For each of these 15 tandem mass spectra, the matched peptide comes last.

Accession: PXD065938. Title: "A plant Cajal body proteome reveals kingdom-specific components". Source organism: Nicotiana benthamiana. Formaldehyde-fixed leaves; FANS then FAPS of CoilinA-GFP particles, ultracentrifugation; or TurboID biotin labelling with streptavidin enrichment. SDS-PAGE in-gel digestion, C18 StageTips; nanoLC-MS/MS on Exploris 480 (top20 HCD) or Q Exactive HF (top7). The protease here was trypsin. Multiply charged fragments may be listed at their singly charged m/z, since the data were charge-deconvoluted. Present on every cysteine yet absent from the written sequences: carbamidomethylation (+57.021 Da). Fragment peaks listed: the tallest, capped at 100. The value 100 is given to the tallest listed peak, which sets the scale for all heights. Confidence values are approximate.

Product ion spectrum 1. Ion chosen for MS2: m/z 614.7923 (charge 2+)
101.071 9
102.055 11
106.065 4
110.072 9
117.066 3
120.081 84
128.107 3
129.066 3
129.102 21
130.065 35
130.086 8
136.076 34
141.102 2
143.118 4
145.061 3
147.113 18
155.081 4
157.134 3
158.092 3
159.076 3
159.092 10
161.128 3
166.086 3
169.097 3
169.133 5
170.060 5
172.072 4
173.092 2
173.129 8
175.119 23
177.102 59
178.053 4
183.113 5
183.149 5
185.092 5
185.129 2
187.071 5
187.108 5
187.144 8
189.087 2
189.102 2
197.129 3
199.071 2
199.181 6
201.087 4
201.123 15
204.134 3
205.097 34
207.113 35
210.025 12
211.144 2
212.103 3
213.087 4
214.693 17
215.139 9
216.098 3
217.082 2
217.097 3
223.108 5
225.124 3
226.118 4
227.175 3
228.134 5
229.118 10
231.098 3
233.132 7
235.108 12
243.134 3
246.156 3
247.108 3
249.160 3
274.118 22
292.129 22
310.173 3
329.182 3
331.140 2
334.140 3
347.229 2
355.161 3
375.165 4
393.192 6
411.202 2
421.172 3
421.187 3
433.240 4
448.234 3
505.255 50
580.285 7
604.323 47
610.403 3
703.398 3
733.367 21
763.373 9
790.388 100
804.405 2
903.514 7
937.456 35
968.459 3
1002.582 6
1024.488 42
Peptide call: GFSFGEVGCIR
ID confidence: 99%
Modifications: only the fixed ones | Monoisotopic mass: 1227.5706 Da | Precursor neutral mass: 1227.570 Da
Matched peaks:
102.055  Imm-E
120.081  Imm-F
158.092  y1-NH3
159.076  int(GE-CO)
175.119  y1
177.102  a2
187.071  int(GE)
201.123  int(EV-CO)
205.097  b2
207.113  int(FS-CO)
217.097  int(FS-H2O)
229.118  int(EV)
235.108  int(FS)
274.118  b3-H2O
292.129  b3
334.140  int(FGE)
421.172  int(SFGE)
421.187  b4-H2O
448.234  y3
505.255  y4
604.323  y5
733.367  y6
790.388  y7
937.456  y8
1024.488  y9

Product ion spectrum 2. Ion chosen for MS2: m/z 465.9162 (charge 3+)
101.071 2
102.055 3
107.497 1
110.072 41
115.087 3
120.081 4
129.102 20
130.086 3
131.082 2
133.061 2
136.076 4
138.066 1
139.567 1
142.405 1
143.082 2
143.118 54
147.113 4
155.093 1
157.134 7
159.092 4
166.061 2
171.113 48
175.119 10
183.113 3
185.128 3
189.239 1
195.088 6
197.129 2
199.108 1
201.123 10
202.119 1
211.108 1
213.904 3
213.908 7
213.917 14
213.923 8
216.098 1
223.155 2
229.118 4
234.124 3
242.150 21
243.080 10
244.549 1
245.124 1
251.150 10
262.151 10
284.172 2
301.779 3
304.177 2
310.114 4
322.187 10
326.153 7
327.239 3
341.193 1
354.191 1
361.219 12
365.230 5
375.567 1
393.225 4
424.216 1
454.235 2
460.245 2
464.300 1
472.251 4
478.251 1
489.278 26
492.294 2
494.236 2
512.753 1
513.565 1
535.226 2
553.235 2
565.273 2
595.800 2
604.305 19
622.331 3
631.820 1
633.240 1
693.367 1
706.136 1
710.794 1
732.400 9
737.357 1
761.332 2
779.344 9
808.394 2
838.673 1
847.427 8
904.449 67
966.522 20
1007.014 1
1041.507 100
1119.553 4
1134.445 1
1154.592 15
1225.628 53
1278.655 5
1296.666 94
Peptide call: VAALHGDKDQVSR
ID confidence: 99%
Modifications: none | Monoisotopic mass: 1394.7266 Da | Precursor neutral mass: 1394.727 Da
Matched peaks:
101.071  Imm-Q
110.072  Imm-H
115.087  int(AA-CO)
143.082  int(AA)
143.118  a2
157.134  int(AL-CO)
171.113  b2
175.119  y1
185.128  int(AL)
195.088  int(HG)
223.155  int(LH-CO)
242.150  b3
245.124  y2-NH3
251.150  int(LH)
262.151  y2
310.114  int(HGD)
322.187  int(ALH)
361.219  y3
393.225  int(AALH)
424.216  y7^2+
454.235  b9^2+
460.245  precursor-NH3^3+
464.300  a5
472.251  y4-NH3
489.278  y4
492.294  b5
604.305  y5
732.400  y6
847.427  y7
904.449  y8
1041.507  y9
1154.592  y10
1225.628  y11
1278.655  y12-H2O
1296.666  y12

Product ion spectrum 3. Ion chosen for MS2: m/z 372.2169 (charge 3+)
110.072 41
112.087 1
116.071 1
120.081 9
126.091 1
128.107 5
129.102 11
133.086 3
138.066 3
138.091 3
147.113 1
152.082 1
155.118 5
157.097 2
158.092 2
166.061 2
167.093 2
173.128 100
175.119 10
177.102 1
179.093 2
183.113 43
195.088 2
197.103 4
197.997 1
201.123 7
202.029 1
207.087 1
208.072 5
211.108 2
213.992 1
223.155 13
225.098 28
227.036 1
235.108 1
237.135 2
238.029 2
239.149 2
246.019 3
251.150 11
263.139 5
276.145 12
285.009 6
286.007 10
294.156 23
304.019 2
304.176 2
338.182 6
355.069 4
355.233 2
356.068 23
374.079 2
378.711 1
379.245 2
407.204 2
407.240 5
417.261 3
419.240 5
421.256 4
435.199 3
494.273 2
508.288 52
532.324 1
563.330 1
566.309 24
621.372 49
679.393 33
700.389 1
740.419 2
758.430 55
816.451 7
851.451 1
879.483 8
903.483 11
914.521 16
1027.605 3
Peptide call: SLGVHISFVR
ID confidence: 99%
Modifications: none | Monoisotopic mass: 1113.6295 Da | Precursor neutral mass: 1113.629 Da
Matched peaks:
110.072  Imm-H
112.087  Imm-R-NH3
120.081  Imm-F
129.102  int(GV-CO)
157.097  int(GV)
158.092  y1-NH3
173.128  a2
175.119  y1
183.113  b2-H2O
201.123  b2
223.155  int(HI-CO)
235.108  int(SF)
237.135  int(VH)
251.150  int(HI)
294.156  int(GVH)
338.182  int(HIS)
407.240  int(LGVH)
421.256  y3
494.273  b5
508.288  y4
621.372  y5
740.419  y6-H2O
758.430  y6
914.521  y8
1027.605  y9

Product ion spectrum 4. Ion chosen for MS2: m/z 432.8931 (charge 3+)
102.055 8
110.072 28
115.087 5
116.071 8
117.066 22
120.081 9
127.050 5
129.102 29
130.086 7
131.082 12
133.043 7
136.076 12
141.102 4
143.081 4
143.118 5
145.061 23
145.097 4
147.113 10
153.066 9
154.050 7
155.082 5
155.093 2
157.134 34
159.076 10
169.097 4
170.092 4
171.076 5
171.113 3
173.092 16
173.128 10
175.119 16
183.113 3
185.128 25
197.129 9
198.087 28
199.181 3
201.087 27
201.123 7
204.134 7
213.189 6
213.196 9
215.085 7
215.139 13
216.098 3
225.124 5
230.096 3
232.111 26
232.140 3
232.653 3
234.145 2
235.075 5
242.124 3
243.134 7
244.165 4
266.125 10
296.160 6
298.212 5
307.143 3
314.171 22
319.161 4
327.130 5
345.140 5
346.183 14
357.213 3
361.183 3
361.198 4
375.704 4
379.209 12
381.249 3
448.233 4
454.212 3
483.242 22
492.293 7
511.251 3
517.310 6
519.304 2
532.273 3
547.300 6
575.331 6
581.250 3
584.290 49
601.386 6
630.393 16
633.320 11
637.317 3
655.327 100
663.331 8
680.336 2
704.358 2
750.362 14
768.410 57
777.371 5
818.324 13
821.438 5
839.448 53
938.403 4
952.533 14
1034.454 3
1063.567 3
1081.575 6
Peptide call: GSAELAIATHNGR
ID confidence: 99%
Modifications: none | Monoisotopic mass: 1295.6582 Da | Precursor neutral mass: 1295.657 Da
Matched peaks:
102.055  Imm-E
110.072  Imm-H
117.066  a2
127.050  b2-H2O
131.082  int(SA-CO)
145.061  b2
145.097  int(AT-CO)
155.082  int(AT-H2O)
157.134  int(LA-CO)
159.076  int(SA)
173.092  int(AT)
175.119  y1
185.128  int(LA)
198.087  b3-H2O
201.087  int(AE)
215.139  int(EL-CO)
216.098  b3
225.124  int(EL-H2O)
232.140  y2
242.124  y4^2+
243.134  int(EL)
296.160  int(AEL-H2O)
298.212  int(LAI)
314.171  int(AEL)
319.161  y6-H2O^2+
327.130  b4-H2O
345.140  b4
346.183  y3
357.213  int(AIAT)
361.198  y10^3+
375.704  y7-H2O^2+
483.242  y4
511.251  b6-H2O
584.290  y5
637.317  y6-H2O
655.327  y6
768.410  y7
821.438  y8-H2O
839.448  y8
952.533  y9
1063.567  y10-H2O
1081.575  y10

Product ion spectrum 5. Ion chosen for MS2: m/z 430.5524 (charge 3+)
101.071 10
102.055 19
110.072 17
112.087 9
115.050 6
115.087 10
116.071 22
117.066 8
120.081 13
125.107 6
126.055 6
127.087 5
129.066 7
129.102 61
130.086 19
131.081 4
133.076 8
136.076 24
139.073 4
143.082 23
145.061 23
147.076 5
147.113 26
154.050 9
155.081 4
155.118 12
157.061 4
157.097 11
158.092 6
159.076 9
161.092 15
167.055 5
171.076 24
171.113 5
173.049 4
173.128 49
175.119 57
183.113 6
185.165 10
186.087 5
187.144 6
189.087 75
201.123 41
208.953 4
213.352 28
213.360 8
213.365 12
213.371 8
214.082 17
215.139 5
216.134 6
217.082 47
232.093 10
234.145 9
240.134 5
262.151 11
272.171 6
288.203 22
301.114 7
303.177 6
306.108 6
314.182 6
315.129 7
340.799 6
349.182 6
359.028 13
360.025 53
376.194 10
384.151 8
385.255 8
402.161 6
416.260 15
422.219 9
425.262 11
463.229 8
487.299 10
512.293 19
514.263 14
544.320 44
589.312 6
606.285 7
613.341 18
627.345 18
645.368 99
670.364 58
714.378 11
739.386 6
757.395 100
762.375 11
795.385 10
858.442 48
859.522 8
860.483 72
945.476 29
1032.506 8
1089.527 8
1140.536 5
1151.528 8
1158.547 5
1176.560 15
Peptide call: LSGSSTSGTSHLR
ID confidence: 99%
Modifications: none | Monoisotopic mass: 1288.6371 Da | Precursor neutral mass: 1288.635 Da
Matched peaks:
110.072  Imm-H
112.087  Imm-R-NH3
158.092  y1-NH3
173.128  a2
175.119  y1
183.113  b2-H2O
201.123  b2
214.082  int(SGS-H2O)
232.093  int(SGS)
240.134  b3-H2O
288.203  y2
425.262  y3
512.293  y4
613.341  y5
670.364  y6
739.386  y7-H2O
757.395  y7
858.442  y8
945.476  y9
1032.506  y10
1089.527  y11
1158.547  y12-H2O
1176.560  y12

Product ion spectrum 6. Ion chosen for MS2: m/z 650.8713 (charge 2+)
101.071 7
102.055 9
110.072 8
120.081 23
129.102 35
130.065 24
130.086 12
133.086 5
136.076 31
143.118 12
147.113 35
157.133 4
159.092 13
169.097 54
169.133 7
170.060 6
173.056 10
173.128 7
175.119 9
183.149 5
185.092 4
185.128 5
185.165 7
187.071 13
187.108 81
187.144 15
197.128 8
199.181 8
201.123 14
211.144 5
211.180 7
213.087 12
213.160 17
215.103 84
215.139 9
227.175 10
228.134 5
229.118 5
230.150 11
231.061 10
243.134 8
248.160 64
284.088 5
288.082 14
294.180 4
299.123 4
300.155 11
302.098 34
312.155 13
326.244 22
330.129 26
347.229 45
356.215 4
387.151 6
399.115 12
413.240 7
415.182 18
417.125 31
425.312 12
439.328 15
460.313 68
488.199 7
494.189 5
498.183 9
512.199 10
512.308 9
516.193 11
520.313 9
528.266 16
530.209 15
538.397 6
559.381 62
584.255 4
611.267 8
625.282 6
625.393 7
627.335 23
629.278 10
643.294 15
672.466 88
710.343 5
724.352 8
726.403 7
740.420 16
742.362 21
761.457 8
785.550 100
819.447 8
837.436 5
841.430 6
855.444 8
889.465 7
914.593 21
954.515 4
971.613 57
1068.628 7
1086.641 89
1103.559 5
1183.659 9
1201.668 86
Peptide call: VDDGELLVLVTK
ID confidence: 99%
Modifications: none | Monoisotopic mass: 1299.7286 Da | Precursor neutral mass: 1299.728 Da
Matched peaks:
102.055  Imm-E
129.102  y1-H2O
130.086  y1-NH3
147.113  y1
173.056  int(DG)
173.128  int(VT-CO)
185.165  int(LV-CO)
187.071  int(GE)
187.108  a2
199.181  int(LL-CO)
201.123  int(VT)
213.160  int(LV)
215.103  b2
215.139  int(EL-CO)
227.175  int(LL)
230.150  y2-H2O
231.061  int(DD)
243.134  int(EL)
248.160  y2
284.088  int(DGE-H2O)
288.082  int(DDG)
300.155  int(GEL)
302.098  int(DGE)
326.244  int(LLV)
330.129  b3
347.229  y3
387.151  b4
413.240  int(GELL)
415.182  int(DGEL)
417.125  int(DDGE)
425.312  int(LVLV)
439.328  int(LLVL)
460.313  y4
488.199  a5
498.183  b5-H2O
516.193  b5
559.381  y5
611.267  b6-H2O
629.278  b6
672.466  y6
724.352  b7-H2O
742.362  b7
785.550  y7
841.430  b8
914.593  y8
954.515  b9
971.613  y9
1068.628  y10-H2O
1086.641  y10
1183.659  y11-H2O
1201.668  y11

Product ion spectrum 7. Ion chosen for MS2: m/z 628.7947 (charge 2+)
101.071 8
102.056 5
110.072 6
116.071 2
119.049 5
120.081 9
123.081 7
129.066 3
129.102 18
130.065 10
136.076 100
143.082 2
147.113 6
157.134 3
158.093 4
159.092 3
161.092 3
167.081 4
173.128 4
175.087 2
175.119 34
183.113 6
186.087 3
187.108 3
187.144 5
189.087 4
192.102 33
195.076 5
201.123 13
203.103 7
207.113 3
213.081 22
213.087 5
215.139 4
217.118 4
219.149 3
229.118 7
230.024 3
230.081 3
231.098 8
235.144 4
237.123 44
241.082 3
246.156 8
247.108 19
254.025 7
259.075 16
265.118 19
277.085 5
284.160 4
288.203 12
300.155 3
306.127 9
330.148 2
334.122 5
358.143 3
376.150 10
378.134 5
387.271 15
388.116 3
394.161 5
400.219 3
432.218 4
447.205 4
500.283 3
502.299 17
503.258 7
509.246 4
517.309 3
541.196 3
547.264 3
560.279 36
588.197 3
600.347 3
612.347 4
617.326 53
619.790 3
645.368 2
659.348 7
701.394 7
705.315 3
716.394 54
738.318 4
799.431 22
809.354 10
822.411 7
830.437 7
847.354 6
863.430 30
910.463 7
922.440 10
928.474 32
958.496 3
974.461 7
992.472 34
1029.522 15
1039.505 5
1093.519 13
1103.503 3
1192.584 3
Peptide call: YTEM[Oxidation]VDDVIR
ID confidence: 99%
Modifications: oxidation on M4 | Monoisotopic mass: 1255.5755 Da | Precursor neutral mass: 1255.575 Da
Matched peaks:
102.056  Imm-E
136.076  Imm-Y
158.093  y1-NH3
175.119  y1
203.103  int(TE-CO)
213.087  int(TE-H2O)
231.098  int(TE)
237.123  a2
247.108  b2-H2O
259.075  int(EM[Oxidation]-H2O)
265.118  b2
277.085  int(EM[Oxidation])
288.203  y2
376.150  b3-H2O
378.134  int(TEM[Oxidation])
387.271  y3
394.161  b3
400.219  y7-CH4SO^2+
432.218  y7^2+
502.299  y4
541.196  b4
547.264  y9^2+
617.326  y5
619.790  precursor-H2O^2+
716.394  y6
799.431  y7-CH4SO
863.430  y7
928.474  y8-CH4SO
974.461  y8-H2O
992.472  y8
1029.522  y9-CH4SO
1093.519  y9

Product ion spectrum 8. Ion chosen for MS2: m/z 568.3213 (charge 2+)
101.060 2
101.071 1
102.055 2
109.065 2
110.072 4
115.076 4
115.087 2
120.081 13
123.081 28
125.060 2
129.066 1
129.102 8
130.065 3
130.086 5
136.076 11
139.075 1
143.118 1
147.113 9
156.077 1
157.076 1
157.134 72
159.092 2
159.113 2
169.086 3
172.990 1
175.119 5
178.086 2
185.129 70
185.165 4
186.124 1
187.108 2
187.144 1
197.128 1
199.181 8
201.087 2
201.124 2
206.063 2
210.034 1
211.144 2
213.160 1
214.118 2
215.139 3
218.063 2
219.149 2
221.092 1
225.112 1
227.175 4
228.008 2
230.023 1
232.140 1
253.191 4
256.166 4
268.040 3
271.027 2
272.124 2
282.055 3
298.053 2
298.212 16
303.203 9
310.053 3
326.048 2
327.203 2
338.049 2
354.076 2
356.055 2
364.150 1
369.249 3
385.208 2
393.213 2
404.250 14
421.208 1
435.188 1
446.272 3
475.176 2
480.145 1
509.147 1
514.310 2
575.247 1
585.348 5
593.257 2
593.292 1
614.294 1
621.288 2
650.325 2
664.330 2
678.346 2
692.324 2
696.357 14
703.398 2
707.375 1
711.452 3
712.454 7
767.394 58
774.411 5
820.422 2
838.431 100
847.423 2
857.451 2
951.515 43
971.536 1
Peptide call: ALIAAEYTGVK
ID confidence: 99%
Modifications: none | Monoisotopic mass: 1134.6285 Da | Precursor neutral mass: 1134.628 Da
Matched peaks:
102.055  Imm-E
129.102  y1-H2O
130.086  y1-NH3
136.076  Imm-Y
147.113  y1
157.134  a2
185.129  b2
199.181  int(LI-CO)
201.087  int(AE)
227.175  int(LI)
256.166  int(IAA)
272.124  int(AAE)
298.212  b3
303.203  y3
364.150  int(AEY)
369.249  b4
385.208  int(IAAE)
404.250  y4
421.208  int(YTGV)
435.188  int(AAEY)
678.346  y6-H2O
696.357  y6
767.394  y7
820.422  y8-H2O
838.431  y8
951.515  y9

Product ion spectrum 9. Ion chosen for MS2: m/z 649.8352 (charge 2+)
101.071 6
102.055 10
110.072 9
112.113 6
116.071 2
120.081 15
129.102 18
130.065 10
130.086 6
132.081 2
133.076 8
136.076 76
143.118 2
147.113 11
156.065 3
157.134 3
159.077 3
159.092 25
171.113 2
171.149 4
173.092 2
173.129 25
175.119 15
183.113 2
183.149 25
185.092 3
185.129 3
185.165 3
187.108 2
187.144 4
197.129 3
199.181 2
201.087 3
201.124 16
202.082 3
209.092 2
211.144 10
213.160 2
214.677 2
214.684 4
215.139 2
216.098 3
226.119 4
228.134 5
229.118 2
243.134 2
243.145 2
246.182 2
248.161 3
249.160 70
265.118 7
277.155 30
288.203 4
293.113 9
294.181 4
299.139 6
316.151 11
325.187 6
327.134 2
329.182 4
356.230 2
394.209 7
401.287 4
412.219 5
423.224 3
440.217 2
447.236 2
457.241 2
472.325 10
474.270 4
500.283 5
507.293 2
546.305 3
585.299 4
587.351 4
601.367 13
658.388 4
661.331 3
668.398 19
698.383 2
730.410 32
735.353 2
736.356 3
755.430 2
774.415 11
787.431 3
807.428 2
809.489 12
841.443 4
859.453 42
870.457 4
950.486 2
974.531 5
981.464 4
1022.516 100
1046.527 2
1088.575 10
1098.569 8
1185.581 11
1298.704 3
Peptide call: LYYEEEALLR
ID confidence: 99%
Modifications: none | Monoisotopic mass: 1297.6554 Da | Precursor neutral mass: 1297.656 Da
Matched peaks:
102.055  Imm-E
136.076  Imm-Y
157.134  int(AL-CO)
173.092  int(EA-CO)
175.119  y1
185.129  int(AL)
201.087  int(EA)
249.160  a2
265.118  int(YE-CO)
277.155  b2
288.203  y2
293.113  int(YE)
299.139  int(YY-CO)
327.134  int(YY)
401.287  y3
412.219  a3
440.217  b3
472.325  y4
601.367  y5
730.410  y6
841.443  y7-H2O
859.453  y7
1022.516  y8
1185.581  y9

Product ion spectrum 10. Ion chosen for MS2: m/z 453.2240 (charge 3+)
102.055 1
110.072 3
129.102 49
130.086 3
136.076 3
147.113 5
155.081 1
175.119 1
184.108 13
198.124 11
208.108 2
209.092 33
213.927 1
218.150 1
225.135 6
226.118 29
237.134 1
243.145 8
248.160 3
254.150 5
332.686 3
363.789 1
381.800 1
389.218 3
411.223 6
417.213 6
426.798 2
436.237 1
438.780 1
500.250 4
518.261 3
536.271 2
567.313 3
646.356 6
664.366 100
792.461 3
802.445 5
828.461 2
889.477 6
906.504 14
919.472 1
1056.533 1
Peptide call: SDVHVSKEEEAK
ID confidence: 90%
Modifications: none | Monoisotopic mass: 1356.6521 Da | Precursor neutral mass: 1356.650 Da
Matched peaks:
102.055  Imm-E
110.072  Imm-H
129.102  y1-H2O
130.086  y1-NH3
147.113  y1
218.150  y2
919.472  y8
1056.533  y9

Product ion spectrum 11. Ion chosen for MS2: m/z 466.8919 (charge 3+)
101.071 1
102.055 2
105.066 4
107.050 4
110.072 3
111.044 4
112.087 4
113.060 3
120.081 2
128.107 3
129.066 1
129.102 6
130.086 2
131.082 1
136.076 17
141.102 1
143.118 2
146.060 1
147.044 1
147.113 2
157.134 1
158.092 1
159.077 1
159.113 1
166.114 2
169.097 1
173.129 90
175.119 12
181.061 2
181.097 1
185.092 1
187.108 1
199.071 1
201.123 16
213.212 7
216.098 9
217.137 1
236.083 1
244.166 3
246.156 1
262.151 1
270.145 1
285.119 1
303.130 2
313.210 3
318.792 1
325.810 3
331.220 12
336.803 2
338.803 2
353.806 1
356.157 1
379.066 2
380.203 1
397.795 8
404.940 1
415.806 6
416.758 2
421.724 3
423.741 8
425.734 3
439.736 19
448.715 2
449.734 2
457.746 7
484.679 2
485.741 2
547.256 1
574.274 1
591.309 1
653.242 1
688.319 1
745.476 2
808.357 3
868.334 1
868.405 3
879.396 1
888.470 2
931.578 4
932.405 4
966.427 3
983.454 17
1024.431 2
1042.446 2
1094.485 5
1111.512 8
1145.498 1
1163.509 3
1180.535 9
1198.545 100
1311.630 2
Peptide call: SLSQSASYEDRR
ID confidence: 99%
Modifications: none | Monoisotopic mass: 1397.6535 Da | Precursor neutral mass: 1397.654 Da
Matched peaks:
101.071  Imm-Q
102.055  Imm-E
112.087  Imm-R-NH3
131.082  int(SA-CO)
136.076  Imm-Y
158.092  y1-NH3
159.077  int(SA)
166.114  y2^2+
173.129  a2
175.119  y1
201.123  b2
216.098  int(SQ)
270.145  b3-H2O
285.119  int(SQS-H2O)
303.130  int(SQS)
313.210  y2-H2O
331.220  y2
448.715  y7^2+
547.256  y9-H2O^2+
808.357  y6-NH3
879.396  y7-NH3
966.427  y8-NH3
983.454  y8
1094.485  y9-NH3
1111.512  y9
1180.535  y10-H2O
1198.545  y10
1311.630  y11

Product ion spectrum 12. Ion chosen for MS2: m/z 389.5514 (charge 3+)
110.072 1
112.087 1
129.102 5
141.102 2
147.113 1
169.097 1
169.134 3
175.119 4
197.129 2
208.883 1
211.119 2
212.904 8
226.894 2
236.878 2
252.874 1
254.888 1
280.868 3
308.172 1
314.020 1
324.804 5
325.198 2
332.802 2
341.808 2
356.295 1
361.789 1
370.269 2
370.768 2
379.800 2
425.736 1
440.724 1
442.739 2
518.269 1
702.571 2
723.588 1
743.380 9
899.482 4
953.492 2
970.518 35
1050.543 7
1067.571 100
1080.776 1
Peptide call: VPARPQQNTR
ID confidence: 99%
Modifications: none | Monoisotopic mass: 1165.6316 Da | Precursor neutral mass: 1165.632 Da
Matched peaks:
112.087  Imm-R-NH3
141.102  int(PA-CO)
169.097  int(PA)
169.134  a2
175.119  y1
197.129  b2
325.198  int(PAR)
518.269  y4
743.380  y6
899.482  y7
953.492  y8-NH3
970.518  y8
1050.543  y9-NH3
1067.571  y9

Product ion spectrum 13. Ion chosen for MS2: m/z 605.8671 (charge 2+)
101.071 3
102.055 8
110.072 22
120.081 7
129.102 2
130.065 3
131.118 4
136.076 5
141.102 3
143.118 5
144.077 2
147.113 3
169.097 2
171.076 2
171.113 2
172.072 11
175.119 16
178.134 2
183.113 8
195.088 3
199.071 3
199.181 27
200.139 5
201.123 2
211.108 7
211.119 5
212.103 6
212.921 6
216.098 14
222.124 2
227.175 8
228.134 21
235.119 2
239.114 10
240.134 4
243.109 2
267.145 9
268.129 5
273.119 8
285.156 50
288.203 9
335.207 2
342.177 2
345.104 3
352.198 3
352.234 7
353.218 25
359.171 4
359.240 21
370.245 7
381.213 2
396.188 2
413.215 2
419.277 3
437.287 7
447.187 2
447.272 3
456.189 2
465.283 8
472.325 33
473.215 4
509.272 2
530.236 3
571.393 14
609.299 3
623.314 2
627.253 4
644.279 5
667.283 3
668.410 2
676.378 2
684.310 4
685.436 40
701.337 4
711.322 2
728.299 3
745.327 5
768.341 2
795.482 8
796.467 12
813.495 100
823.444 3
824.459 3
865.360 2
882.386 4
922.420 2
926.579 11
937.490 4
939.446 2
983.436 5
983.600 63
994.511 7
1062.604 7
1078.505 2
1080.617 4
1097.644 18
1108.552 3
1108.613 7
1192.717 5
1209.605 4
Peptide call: INGIQNVLALR
ID confidence: 99%
Modifications: none | Monoisotopic mass: 1209.7194 Da | Precursor neutral mass: 1209.720 Da
Matched peaks:
101.071  Imm-Q
143.118  int(GI-CO)
144.077  int(NG-CO)
171.113  int(GI)
172.072  int(NG)
175.119  y1
200.139  a2
211.108  b2-NH3
228.134  b2
243.109  int(QN)
267.145  b3-H2O
268.129  b3-NH3
285.156  b3
288.203  y2
342.177  int(QNV)
359.240  y3
381.213  b4-NH3
413.215  int(NGIQ)
472.325  y4
509.272  b5-NH3
571.393  y5
623.314  b6-NH3
668.410  y6-NH3
685.436  y6
796.467  y7-NH3
813.495  y7
926.579  y8
983.600  y9
1080.617  y10-NH3
1097.644  y10

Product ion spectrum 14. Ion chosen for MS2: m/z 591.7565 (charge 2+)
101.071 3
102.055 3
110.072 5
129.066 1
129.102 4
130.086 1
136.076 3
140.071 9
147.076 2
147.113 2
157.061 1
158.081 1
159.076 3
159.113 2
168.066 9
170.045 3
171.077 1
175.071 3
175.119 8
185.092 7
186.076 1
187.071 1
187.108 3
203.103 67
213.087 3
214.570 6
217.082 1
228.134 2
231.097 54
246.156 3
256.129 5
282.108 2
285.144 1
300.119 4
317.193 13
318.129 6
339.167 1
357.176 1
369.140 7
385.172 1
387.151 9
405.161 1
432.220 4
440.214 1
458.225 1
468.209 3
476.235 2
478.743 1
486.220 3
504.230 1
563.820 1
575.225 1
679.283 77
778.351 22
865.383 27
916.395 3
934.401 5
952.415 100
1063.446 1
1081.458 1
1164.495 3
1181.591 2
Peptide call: TESSVSCDAAR
ID confidence: 99%
Modifications: only the fixed ones | Monoisotopic mass: 1181.4983 Da | Precursor neutral mass: 1181.498 Da
Matched peaks:
102.055  Imm-E
147.076  int(SS-CO)
157.061  int(SS-H2O)
159.076  int(DA-CO)
159.113  int(SV-CO)
175.071  int(SS)
175.119  y1
187.071  int(DA)
187.108  int(SV)
203.103  a2
213.087  b2-H2O
217.082  int(ES)
231.097  b2
246.156  y2
300.119  b3-H2O
317.193  y3
318.129  b3
387.151  b4-H2O
405.161  b4
432.220  y4
476.235  a5
486.220  b5-H2O
504.230  b5
575.225  y5-NH3
679.283  y6
778.351  y7
865.383  y8
934.401  y9-H2O
952.415  y9
1063.446  y10-H2O
1081.458  y10

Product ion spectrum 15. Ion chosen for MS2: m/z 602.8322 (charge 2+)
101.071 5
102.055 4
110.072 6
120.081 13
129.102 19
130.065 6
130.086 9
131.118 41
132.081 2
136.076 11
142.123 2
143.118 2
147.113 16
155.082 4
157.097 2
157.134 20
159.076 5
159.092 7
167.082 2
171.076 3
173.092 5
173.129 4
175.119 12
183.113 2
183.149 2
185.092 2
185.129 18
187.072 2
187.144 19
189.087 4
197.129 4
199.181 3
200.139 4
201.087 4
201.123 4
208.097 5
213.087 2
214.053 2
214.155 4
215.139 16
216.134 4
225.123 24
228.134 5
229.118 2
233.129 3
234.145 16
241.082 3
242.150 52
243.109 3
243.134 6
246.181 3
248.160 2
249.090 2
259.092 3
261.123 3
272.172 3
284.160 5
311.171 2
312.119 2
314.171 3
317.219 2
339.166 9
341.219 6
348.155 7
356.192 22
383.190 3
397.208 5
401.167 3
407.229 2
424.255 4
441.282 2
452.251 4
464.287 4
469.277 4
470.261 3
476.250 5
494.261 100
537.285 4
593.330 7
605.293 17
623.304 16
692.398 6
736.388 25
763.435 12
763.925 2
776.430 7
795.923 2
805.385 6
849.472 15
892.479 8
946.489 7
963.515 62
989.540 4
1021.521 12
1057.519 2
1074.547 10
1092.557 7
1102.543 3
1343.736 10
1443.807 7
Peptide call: LQNLLEPYSK
ID confidence: 99%
Modifications: none | Monoisotopic mass: 1203.6499 Da | Precursor neutral mass: 1203.650 Da
Matched peaks:
101.071  Imm-Q
102.055  Imm-E
129.102  y1-H2O
130.086  y1-NH3
136.076  Imm-Y
147.113  y1
200.139  int(NL-CO)
214.155  a2
215.139  int(LE-CO)
216.134  y2-H2O
225.123  b2-NH3
228.134  int(NL)
233.129  int(PY-CO)
234.145  y2
242.150  b2
243.109  int(QN)
243.134  int(LE)
261.123  int(PY)
339.166  b3-NH3
341.219  int(NLL)
348.155  int(PYS)
356.192  b3
397.208  y3
441.282  a4
452.251  b4-NH3
469.277  b4
470.261  int(NLLE)
476.250  y4-H2O
494.261  y4
537.285  y9-H2O^2+
605.293  y5-H2O
623.304  y5
736.388  y6
849.472  y7
946.489  y8-NH3
963.515  y8
1074.547  y9-NH3